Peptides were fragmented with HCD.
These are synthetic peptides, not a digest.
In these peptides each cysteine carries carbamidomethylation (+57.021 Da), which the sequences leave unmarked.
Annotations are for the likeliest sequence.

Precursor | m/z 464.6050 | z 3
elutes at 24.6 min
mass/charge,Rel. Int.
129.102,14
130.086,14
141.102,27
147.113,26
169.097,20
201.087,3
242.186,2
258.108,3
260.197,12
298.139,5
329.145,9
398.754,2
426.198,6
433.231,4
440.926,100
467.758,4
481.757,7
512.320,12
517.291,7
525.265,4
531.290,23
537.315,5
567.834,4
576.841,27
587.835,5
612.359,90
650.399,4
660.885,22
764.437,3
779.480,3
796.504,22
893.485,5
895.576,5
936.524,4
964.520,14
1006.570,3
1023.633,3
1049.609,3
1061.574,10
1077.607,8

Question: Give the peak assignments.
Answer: y_1-18 (129.102) | y_1-17 (130.086) | a_2 (141.102) | y_1 (147.113) | b_2 (169.097) | int AE (201.087) | y_2-18 (242.186) | int EQ (258.108) | y_2 (260.197) | int PAE (298.139) | int AEQ (329.145) | y_7(2+) (398.754) | int PAEQ (426.198) | y_12(3+) (440.926) | y_9(2+) (512.320) | int PAEQV (525.265) | int PRSPV (537.315) | y_10-18(2+) (567.834) | y_10(2+) (576.841) | y_11(2+) (612.359) | int PRSPVI (650.399) | y_12(2+) (660.885) | y_7-17 (779.480) | y_7 (796.504) | y_8 (895.576) | y_9 (1023.633)

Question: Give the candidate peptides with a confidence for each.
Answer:
- APAEQVPRSPVIK [99%]